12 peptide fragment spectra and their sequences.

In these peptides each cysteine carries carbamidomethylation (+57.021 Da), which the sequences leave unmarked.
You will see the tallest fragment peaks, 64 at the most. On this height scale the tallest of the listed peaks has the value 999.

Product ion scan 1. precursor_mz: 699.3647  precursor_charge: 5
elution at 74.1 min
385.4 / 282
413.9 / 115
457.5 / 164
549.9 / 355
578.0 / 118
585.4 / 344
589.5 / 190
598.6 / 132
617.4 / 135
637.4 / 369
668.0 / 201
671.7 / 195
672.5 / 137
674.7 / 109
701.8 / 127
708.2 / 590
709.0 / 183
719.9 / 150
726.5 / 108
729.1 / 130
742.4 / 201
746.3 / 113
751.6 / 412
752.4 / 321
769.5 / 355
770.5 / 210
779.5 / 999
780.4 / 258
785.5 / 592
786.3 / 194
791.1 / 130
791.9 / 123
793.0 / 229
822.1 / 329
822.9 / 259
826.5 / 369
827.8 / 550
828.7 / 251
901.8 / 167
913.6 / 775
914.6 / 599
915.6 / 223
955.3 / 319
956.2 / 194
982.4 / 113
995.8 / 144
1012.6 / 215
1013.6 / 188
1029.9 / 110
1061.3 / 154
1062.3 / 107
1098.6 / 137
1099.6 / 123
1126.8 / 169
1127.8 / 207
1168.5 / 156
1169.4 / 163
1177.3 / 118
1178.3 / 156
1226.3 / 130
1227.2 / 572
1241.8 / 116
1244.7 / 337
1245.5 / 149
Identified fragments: 385.4 y7++, 413.9 y8++, 457.5 y9++, 549.9 b10++, 598.6 b11++, 637.4 y18+++ or b17+++, 751.6 b20+++ or y7-H2O, 769.5 y7, 770.5 y7 13C, 785.5 b7, 786.3 b7 13C, 793.0 b14++ or y15++, 826.5 y8, 827.8 b22+++, 913.6 y9, 955.3 y18++ or b17++, 1012.6 y10, 1061.3 b19++, 1098.6 b10, 1126.8 b20++, 1177.3 b21++
Top candidate: VPVHQHSPSEPFLEKPVPDMTQVSGPNAQLVK (prob. 90%)
Calculated monoisotopic mass: 3491.7871 Da

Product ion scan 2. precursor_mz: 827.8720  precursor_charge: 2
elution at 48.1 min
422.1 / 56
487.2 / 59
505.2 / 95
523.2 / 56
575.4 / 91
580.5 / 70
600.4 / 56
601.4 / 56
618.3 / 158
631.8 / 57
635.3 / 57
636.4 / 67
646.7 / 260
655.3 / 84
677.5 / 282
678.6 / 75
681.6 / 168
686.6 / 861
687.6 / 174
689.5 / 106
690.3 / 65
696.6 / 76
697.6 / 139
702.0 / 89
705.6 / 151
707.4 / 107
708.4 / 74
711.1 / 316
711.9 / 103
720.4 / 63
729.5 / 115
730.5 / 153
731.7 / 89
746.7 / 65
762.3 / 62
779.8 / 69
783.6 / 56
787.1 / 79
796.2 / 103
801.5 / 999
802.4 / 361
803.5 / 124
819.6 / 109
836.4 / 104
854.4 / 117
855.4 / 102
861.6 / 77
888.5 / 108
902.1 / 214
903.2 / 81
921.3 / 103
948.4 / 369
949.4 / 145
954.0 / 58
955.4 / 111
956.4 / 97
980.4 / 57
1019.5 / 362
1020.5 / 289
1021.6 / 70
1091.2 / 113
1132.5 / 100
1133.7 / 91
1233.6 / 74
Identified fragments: 422.1 b3, 505.2 b4-H2O, 523.2 b4, 575.4 y6, 618.3 b5-H2O, 636.4 b5, 707.4 b6, 801.5 y8, 802.4 y8 13C, 836.4 b7-H2O, 854.4 b7, 948.4 y9, 949.4 y9 13C, 1019.5 y10, 1020.5 y10 13C, 1132.5 y11, 1233.6 y12
Top candidate: EYETLAM[+15.9949]PEGSQAGR (prob. 99%)
Calculated monoisotopic mass: 1653.7305 Da

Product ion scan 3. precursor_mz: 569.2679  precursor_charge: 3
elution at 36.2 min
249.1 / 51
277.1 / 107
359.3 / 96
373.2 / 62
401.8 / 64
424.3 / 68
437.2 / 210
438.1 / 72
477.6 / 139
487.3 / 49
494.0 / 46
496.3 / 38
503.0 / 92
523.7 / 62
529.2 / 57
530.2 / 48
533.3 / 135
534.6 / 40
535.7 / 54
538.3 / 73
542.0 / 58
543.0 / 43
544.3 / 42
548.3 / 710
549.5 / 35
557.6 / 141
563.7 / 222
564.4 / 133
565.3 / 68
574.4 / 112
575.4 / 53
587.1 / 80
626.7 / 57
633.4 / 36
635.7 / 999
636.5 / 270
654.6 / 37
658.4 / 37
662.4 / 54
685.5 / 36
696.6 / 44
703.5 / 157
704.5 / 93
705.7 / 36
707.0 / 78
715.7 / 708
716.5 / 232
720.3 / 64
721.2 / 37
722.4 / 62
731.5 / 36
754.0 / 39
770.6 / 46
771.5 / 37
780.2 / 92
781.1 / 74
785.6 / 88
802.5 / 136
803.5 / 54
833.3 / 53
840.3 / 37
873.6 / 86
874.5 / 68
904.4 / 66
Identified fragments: 249.1 a2, 277.1 b2, 359.3 y3, 401.8 y7++, 437.2 b3, 438.1 b3 13C, 477.6 y13+++, 487.3 y4, 563.7 precursor-H2O+++, 574.4 y5, 575.4 y5 13C, 587.1 y11++, 635.7 y12++, 703.5 y6, 704.5 y6 13C, 715.7 y13++, 720.3 b6, 721.2 b6 13C, 780.2 y14++, 802.5 y7, 803.5 y7 13C, 833.3 b7, 873.6 y8, 904.4 b8
Top candidate: M[+15.9949]ECPDALAVESKPSR (prob. 99%)
Calculated monoisotopic mass: 1704.7811 Da

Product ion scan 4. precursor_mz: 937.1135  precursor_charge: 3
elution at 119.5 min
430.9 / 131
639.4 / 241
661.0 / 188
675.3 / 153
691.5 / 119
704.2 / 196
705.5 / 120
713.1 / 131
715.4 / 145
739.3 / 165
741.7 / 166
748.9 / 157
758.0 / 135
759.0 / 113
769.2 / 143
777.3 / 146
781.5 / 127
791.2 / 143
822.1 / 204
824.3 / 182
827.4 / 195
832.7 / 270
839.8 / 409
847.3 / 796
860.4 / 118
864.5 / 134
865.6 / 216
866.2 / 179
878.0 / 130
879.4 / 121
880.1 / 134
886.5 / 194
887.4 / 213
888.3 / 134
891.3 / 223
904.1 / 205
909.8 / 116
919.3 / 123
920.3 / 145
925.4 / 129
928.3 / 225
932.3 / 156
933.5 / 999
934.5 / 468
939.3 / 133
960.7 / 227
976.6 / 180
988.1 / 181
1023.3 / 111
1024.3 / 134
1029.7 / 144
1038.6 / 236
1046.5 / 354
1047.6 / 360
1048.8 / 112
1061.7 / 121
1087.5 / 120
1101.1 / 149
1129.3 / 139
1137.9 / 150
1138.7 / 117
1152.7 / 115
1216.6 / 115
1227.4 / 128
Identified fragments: 675.3 b6, 704.2 y6, 886.5 y16++, 891.3 b8, 933.5 y8, 934.5 y8 13C, 1038.6 b9, 1046.5 y9, 1216.6 y11
Top candidate: TEDTEVTDFPSLEEGILTQSENQVK (prob. 90%)
Calculated monoisotopic mass: 2808.3189 Da

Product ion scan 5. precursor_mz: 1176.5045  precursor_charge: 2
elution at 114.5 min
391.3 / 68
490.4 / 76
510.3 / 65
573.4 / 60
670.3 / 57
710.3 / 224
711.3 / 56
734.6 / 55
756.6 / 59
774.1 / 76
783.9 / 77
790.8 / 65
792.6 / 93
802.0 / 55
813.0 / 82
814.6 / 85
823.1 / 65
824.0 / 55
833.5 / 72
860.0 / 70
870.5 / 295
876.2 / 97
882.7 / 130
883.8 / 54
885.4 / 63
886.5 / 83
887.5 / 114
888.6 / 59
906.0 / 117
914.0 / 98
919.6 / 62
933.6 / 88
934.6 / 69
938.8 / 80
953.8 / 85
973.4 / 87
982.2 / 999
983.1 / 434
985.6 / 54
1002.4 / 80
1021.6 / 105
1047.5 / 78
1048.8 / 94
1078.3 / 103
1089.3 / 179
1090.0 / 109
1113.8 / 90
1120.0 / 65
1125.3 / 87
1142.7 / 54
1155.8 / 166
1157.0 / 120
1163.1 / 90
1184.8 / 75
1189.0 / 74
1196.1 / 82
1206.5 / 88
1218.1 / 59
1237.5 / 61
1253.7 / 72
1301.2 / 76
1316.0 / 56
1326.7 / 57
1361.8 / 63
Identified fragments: 391.3 y3, 490.4 y4, 933.6 y17++, 982.2 y18++, 1021.6 y9, 1090.0 y20++, 1237.5 y11
Top candidate: [+42.0106]-MDTPPLSDSESESDESLVTDR (prob. 90%)
Calculated monoisotopic mass: 2350.9958 Da

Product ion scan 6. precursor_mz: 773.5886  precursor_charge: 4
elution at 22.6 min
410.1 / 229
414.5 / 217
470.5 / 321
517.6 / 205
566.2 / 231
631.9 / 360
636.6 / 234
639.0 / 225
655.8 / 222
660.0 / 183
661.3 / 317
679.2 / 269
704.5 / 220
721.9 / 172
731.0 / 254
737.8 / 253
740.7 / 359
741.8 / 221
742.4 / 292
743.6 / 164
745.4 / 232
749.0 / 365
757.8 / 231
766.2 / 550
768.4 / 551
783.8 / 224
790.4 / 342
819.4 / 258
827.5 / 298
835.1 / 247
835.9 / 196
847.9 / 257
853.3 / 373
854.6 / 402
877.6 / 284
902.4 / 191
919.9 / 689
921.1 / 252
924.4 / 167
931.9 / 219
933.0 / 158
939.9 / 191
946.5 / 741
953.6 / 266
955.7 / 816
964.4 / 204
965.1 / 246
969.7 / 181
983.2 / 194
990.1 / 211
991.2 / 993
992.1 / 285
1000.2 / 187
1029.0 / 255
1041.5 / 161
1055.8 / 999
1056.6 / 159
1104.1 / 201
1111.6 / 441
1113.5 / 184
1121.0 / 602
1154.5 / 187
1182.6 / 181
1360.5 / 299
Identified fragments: 661.3 b20+++ or y6-H2O, 679.2 y6, 704.5 b14++, 766.2 y7, 768.4 b15++, 853.3 y8, 919.9 b18++ or b27+++, 946.5 b19-H2O++, 953.6 b28+++, 955.7 b19++, 964.4 y9-H2O or a10, 991.2 b20++, 1055.8 b21++, 1111.6 y10, 1154.5 b23-H2O++, 1182.6 y11
Top candidate: GSLTPHPAACDKDGQTDSAAEESSSQETSK (prob. 90%)
Calculated monoisotopic mass: 3090.3320 Da

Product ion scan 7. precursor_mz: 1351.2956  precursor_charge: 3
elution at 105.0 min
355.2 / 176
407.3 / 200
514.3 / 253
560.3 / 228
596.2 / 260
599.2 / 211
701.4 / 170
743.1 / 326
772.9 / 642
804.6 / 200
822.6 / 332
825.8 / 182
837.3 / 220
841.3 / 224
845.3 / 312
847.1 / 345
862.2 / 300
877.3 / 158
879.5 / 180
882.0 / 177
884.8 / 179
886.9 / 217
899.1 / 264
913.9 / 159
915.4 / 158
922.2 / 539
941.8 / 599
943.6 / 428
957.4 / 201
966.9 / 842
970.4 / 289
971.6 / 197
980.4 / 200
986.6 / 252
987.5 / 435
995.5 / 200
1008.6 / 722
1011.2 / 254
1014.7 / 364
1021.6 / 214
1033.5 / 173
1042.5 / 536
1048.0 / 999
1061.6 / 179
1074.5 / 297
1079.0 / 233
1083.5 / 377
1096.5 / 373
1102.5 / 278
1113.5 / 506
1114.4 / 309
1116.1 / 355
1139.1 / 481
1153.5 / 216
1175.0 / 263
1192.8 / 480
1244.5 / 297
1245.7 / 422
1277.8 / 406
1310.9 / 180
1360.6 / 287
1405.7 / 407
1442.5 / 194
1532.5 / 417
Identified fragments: 596.2 b5, 804.6 y8, 915.4 a8, 943.6 b8, 966.9 y20++, 1042.5 b9, 1048.0 y21++, 1061.6 y11, 1083.5 y22++, 1096.5 b10-NH3, 1113.5 b10, 1114.4 b10 13C, 1244.5 b11, 1277.8 y13
Top candidate: SNHQEFEAVAMPESLESAYPEGSQVGSEVGTVEGSTALK (prob. 90%)
Calculated monoisotopic mass: 4050.8640 Da

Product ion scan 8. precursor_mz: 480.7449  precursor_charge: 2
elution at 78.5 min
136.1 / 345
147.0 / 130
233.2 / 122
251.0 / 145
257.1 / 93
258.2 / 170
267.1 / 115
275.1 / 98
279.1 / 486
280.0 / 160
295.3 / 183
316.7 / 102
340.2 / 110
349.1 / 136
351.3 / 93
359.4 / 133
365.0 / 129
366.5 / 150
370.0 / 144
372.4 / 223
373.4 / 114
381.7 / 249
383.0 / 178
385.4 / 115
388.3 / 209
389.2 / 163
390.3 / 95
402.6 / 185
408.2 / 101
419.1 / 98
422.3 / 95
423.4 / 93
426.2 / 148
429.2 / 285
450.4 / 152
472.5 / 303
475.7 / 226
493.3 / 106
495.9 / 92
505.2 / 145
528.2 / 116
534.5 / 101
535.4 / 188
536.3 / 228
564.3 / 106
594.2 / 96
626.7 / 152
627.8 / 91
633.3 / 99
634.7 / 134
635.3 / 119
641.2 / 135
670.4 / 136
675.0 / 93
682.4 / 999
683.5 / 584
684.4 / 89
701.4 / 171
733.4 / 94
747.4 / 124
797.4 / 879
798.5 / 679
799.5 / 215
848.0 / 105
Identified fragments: 147.0 y1, 257.1 y2-H2O, 275.1 y2, 279.1 b2, 388.3 y3, 408.2 b3-H2O, 426.2 b3, 535.4 y4, 682.4 y5, 683.5 y5 13C, 797.4 y6
Top candidate: YDFFIQK (prob. 99%)
Calculated monoisotopic mass: 959.4753 Da

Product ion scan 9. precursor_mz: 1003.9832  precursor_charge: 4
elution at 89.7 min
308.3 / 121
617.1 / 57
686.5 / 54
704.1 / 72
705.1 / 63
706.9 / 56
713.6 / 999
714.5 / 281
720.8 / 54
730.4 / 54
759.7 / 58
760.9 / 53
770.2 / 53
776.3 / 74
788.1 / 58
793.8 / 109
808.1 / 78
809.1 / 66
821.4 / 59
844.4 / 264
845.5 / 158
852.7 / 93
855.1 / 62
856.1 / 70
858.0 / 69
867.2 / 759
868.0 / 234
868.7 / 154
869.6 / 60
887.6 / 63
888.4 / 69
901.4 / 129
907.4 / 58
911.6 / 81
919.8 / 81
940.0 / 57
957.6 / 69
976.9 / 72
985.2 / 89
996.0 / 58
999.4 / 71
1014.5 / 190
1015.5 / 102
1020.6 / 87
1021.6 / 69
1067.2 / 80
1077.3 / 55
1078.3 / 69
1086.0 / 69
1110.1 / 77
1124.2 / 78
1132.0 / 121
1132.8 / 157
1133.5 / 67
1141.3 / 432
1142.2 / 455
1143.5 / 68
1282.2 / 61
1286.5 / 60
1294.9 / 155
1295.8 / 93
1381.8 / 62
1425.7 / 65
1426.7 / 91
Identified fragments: 617.1 y6, 713.6 y14++, 730.4 y7, 844.4 y8, 845.5 y8 13C, 855.1 b16++, 867.2 y17++, 901.4 b8, 919.8 b17++, 957.6 y9, 1014.5 y10, 1015.5 y10 13C, 1132.0 b21-H2O++, 1141.3 b21++, 1294.9 b24++, 1425.7 y14
Top candidate: NSQQDLNTPDTRPAGLEEADQPPLPGEQGINLDNSGPK (prob. 90%)
Calculated monoisotopic mass: 4011.9046 Da

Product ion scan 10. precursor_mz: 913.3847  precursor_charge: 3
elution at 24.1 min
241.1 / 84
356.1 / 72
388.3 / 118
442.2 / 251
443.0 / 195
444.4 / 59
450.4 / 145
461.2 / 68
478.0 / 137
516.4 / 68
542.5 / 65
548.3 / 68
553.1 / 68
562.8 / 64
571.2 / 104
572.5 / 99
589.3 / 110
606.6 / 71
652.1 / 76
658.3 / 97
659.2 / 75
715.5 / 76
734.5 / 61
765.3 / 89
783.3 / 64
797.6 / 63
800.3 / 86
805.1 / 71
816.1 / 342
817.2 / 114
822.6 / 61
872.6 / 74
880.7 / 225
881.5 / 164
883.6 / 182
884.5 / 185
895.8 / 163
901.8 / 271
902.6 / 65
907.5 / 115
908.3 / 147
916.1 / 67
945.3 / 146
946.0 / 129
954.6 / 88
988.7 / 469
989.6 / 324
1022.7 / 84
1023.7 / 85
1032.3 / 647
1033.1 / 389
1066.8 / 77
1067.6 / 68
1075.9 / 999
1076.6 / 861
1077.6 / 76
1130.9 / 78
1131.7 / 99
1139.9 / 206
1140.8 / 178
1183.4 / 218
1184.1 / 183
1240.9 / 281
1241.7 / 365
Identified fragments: 241.1 b2-H2O, 356.1 b3-H2O, 388.3 y4, 461.2 b4, 478.0 y10++, 516.4 y5, 542.5 y11++, 571.2 b5-H2O, 589.3 b5, 658.3 b6-H2O, 715.5 y7, 816.1 y16++, 880.7 y17++, 883.6 y9, 907.5 precursor-H2O+++, 945.3 y18++, 954.6 y10, 988.7 y19++, 1032.3 y20++, 1075.9 y21++, 1139.9 y22++, 1183.4 y23++, 1240.9 y24++
Top candidate: EEDSQSSSEESDSEEEAPAQAKPSGK (prob. 99%)
Calculated monoisotopic mass: 2737.1322 Da

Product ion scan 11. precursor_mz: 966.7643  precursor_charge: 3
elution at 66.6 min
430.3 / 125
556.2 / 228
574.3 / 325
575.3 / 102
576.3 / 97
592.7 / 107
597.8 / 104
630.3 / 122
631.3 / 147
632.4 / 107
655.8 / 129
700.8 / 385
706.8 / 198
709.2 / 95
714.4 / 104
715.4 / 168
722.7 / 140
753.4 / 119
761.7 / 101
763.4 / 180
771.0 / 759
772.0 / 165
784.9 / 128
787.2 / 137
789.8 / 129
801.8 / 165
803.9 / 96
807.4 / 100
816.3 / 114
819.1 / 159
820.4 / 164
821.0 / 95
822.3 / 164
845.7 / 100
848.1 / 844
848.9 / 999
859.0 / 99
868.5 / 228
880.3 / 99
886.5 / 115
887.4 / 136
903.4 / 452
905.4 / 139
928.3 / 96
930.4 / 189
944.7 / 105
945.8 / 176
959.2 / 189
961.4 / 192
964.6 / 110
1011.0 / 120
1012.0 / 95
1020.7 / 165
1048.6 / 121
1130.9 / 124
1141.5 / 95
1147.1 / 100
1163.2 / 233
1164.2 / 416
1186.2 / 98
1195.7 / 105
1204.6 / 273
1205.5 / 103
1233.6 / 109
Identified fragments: 430.3 y4, 556.2 b5-H2O, 574.3 b5, 575.3 b5 13C, 630.3 y6, 722.7 y14++, 771.0 y15++, 816.3 y8, 848.1 y17++, 903.4 y9, 928.3 b8, 1163.2 y22++, 1204.6 b10, 1205.5 b10 13C, 1233.6 y12
Top candidate: M[+15.9949]PETVPQEEM[+15.9949]PGPPLNSESGEEAPTGR (prob. 90%)
Calculated monoisotopic mass: 2897.2695 Da

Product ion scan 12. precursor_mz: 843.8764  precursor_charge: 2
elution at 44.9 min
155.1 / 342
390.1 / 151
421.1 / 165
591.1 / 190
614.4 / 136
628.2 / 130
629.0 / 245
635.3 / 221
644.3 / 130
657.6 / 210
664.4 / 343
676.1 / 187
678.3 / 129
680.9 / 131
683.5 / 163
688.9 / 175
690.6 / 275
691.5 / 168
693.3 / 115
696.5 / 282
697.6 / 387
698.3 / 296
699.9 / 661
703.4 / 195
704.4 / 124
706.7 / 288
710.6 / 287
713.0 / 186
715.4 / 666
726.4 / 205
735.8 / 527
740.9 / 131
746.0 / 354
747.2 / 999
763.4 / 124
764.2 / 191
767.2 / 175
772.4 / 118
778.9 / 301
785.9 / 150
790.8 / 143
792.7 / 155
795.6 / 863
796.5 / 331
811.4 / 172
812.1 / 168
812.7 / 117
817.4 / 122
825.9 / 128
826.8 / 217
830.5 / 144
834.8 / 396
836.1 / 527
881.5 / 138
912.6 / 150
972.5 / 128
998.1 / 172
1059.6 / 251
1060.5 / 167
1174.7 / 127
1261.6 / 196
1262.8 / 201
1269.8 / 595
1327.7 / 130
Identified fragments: 155.1 b2, 628.2 b7, 715.4 b8, 767.2 y14++, 834.8 precursor-H2O++, 972.5 y8, 1059.6 y9, 1060.5 y9 13C, 1174.7 y10, 1261.6 y11
Top candidate: GPPSSSDSEPEAELER (prob. 90%)
Calculated monoisotopic mass: 1685.7380 Da

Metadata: The sample was prepared from Homo sapiens. Centrosome-nucleus complexes, streptavidin pull-down of biotinylated proteins, short SDS gel plug, trypsin in-gel digestion, ZipTip desalting; nano-LC C18, Orbitrap Fusion, HCD with ion trap MS/MS, label-free quantification. The protein sample was treated with trypsin for digestion. Peptides were fragmented with CID and the spectra were recorded on Orbitrap Fusion. Fragment masses are of low resolution, good to about 0.5 m/z.